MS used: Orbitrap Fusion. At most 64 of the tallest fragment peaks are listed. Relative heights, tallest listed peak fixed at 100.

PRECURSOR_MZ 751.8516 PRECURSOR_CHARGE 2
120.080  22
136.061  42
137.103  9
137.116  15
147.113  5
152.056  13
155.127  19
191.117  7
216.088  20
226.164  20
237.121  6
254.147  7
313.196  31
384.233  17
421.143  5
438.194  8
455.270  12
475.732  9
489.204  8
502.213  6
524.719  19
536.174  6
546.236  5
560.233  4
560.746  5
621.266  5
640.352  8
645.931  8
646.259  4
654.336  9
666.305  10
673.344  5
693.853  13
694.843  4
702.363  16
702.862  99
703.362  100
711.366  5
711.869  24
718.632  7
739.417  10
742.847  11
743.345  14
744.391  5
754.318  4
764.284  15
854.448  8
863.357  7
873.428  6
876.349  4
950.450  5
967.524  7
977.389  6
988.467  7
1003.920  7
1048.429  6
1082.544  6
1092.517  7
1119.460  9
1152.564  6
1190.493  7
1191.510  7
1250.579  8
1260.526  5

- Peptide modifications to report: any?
  Yes, namely a heavy SILAC label on R2, phosphorylation on S3 and a heavy SILAC label on K14.

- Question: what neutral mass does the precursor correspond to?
  1501.689 Da, calculated as (m/z − 1.00728) × 2.

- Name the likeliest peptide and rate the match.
  SR[Label:13C(6)15N(4)]S[Phospho]DIDVNAAASAK[Label:13C(6)15N(2)]
Assignment confidence: 0.95

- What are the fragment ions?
  137.116	y(1)-H2O
155.127	y(1)
226.164	y(2)
237.121	b(2)-NH3
254.147	b(2)
313.196	y(3)
384.233	y(4)
421.143	b(3)
438.194	b(4)-H3PO4
455.270	y(5)
475.732	b(9)-H3PO4²⁺
489.204	b(8)²⁺
524.719	b(9)²⁺
536.174	b(4)
560.233	b(10)²⁺
640.352	y(7)
666.305	b(6)-H3PO4
702.862	precursor-H3PO4²⁺
703.362	precursor-H3PO4²⁺ M+1
739.417	y(8)
742.847	precursor-H2O²⁺
743.345	precursor-NH3²⁺
764.284	b(6)
854.448	y(9)
863.357	b(7)
950.450	b(9)-H3PO4
967.524	y(10)
977.389	b(8)
1048.429	b(9)
1082.544	y(11)
1092.517	b(11)-H3PO4
1119.460	b(10)
1190.493	b(11)
1191.510	b(11) M+1
1250.579	b(13)-H3PO4
1260.526	b(12)-NH3

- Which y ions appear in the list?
  y1, y2, y3, y4, y5, y7, y8, y9, y10 and y11.

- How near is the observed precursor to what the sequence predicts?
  -0.4 ppm, based on a calculated m/z of 751.8519.